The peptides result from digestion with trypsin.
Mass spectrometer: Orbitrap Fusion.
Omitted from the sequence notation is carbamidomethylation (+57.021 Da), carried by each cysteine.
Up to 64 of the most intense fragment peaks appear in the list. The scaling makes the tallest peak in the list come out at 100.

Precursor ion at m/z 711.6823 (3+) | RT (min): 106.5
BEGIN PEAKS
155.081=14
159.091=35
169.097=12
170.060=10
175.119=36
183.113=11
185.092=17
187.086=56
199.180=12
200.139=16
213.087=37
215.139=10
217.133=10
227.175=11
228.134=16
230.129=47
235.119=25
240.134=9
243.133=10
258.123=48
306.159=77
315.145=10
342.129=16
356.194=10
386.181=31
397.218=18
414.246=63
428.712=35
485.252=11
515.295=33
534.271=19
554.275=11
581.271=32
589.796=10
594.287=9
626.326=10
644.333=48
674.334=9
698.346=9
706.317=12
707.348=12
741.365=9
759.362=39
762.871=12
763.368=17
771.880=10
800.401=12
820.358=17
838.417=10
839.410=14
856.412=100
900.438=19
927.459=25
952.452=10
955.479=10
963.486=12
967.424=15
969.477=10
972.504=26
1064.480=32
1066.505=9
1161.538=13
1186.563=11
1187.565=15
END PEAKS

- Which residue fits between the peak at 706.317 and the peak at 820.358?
  The spacing comes out at 114.041. That corresponds to asparagine (N), residue mass 114.043.

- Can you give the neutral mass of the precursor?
  2132.025 Da. Working: subtract the proton mass 1.00728 from the m/z, then multiply by 3.

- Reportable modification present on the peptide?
  No, none.

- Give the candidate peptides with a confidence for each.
  GPAPVHLWNPPFNGDIDMR [99%]

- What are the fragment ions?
  175.119 → y1
306.159 → y2
534.271 → y4
706.317 → y6
820.358 → y7
967.424 → y8
1064.480 → y9
1161.538 → y10
581.271 → y10^2+
856.412 → y14^2+
155.081 → b2
972.504 → b9
955.479 → b9-NH3
159.091 → imm. W
Looks chimeric with: AWQVQPHPDLAHAFAEIAPDETPAAR (4+, m/z 710.35): b2 258.123, b3 386.181, y4 414.246, b4 485.252, y5 515.295, y6 644.333, y7 759.362